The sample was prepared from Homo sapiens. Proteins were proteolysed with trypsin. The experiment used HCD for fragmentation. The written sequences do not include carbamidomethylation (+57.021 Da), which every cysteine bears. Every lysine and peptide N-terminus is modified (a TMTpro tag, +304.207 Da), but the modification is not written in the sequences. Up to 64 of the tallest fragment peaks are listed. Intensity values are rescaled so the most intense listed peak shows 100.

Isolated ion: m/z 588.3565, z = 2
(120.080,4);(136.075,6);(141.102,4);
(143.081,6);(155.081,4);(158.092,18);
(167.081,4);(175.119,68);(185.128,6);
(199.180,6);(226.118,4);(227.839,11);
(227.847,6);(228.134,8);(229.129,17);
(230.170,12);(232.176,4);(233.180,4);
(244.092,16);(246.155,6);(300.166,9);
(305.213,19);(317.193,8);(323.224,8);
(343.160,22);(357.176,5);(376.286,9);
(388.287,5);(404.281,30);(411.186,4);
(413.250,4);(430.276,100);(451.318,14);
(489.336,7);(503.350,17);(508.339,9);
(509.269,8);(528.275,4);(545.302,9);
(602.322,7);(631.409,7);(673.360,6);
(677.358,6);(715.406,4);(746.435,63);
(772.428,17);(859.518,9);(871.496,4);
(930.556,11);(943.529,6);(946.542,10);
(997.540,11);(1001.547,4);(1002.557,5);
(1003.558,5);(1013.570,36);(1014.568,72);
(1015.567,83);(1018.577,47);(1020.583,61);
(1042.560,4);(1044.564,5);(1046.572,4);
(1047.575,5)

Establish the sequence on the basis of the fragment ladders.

Precursor m/z = 588.3565, charge = 2+, neutral mass = 1174.698 Da.

From the C-terminus, the y series, with water plus one proton (19.018) as its origin:
y1 175.119: +156.101 = R
y2 246.155: +71.036 = A
y3 317.193: +71.038 = A
y4 430.276: +113.083 = L/I
y5 545.302: +115.026 = D
y6 673.360: +128.058 = Q
y7 772.428: +99.068 = V
End of the y ladder to MH+: 403.28 = V with the terminal +304.21

b series | from N-terminus | start H+ (1.007):
b1 404.281: +403.274 = V with the terminal +304.21
b2 503.350: +99.069 = V
b3 631.409: +128.059 = Q
b4 746.435: +115.026 = D
b5 859.518: +113.083 = L/I
b6 930.556: +71.038 = A
Gap from the last b ion to MH+ - H2O: 227.14 = tentatively A + R, or L/I + N, or Q + V, order unknown

VVQDLAAR matches; calculated mass 1174.699 Da. The mass differences alone cannot distinguish L from I.

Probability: 99%
What each peak is: int. AA = 143.081 | y1-NH3 = 158.092 | y1 = 175.119 | int. LA = 185.128 | int. VQ = 228.134 | y2-NH3 = 229.129 | int. QD = 244.092 | y2 = 246.155 | y3-NH3 = 300.166 | cleaved tag = 305.213 | y3 = 317.193 | int. VQD = 343.160 | int. QDL = 357.176 | a1 = 376.286 | b1 = 404.281 | y4-NH3 = 413.250 | y4 = 430.276 | b2 = 503.350 | y5-NH3 = 528.275 | y5 = 545.302 | b3 = 631.409 | y6 = 673.360 | b4 = 746.435 | y7 = 772.428 | b5 = 859.518 | b6 = 930.556